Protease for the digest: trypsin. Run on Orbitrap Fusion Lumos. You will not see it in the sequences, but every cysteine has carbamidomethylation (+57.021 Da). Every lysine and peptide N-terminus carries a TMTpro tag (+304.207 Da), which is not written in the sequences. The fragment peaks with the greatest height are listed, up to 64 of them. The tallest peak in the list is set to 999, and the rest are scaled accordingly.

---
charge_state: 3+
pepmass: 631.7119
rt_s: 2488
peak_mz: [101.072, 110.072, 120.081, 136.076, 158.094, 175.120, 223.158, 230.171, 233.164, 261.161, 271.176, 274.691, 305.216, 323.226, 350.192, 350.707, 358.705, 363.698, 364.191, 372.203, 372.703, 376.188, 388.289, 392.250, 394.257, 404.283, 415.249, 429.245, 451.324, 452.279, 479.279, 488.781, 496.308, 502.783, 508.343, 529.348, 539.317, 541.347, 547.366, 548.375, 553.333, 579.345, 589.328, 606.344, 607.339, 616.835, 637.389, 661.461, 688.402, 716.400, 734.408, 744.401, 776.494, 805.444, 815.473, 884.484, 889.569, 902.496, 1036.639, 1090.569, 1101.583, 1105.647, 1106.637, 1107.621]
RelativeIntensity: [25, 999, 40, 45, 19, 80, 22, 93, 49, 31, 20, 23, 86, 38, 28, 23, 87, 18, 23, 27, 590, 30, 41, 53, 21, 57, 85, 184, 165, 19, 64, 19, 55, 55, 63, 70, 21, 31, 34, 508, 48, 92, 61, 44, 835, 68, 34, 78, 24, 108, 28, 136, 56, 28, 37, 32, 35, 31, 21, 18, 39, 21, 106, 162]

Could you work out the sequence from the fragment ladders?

Converting the precursor at m/z 631.7119 (3+) to neutral mass gives 1892.114 Da.

y-ion series, C-terminus onward, starting at 19.018 (water plus a proton):
y1 451.324: +432.306 = K(+304.21)
y2 548.375: +97.051 = P
y3 661.461: +113.086 = L/I
y4 776.494: +115.033 = D
y5 889.569: +113.075 = L/I
y6 1036.639: +147.070 = F
Taking the last y ion from MH+ leaves 856.48 = a gap of unknown composition

Start at 1.007 (a proton) and follow the b series from the N-terminus:
b1 392.250: +391.243 = S with the terminal +304.21
b2 479.279: +87.029 = S
b3 607.339: +128.060 = Q
b4 744.401: +137.062 = H

Across the two ladders, b 744.401 to the complement of y 1036.639: 113.09 = L/I

The match is SSQHLFLDLPK (calculated mass 1892.102 Da). The ladders do not distinguish L from I.

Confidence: near certain
Peak labels: y1 = 451.324 | y2 = 548.375 | y2++ = 274.691 | y3 = 661.461 | y4 = 776.494 | y5 = 889.569 | y6 = 1036.639 | b1 = 392.250 | b2 = 479.279 | b3 = 607.339 | b4 = 744.401 | b4++ = 372.703 | b5++ = 429.245 | b6++ = 502.783 | b8++ = 616.835 | b3-H2O = 589.328 | b4-H2O++ = 363.698 | b4-NH3++ = 364.191 | a3 = 579.345 | a4 = 716.400 | internal LF-CO = 233.164 | internal LF = 261.161 | internal FLD = 376.188 | Imm-Q = 101.072 | Imm-H = 110.072 | Imm-F = 120.081 | cleaved tag = 305.216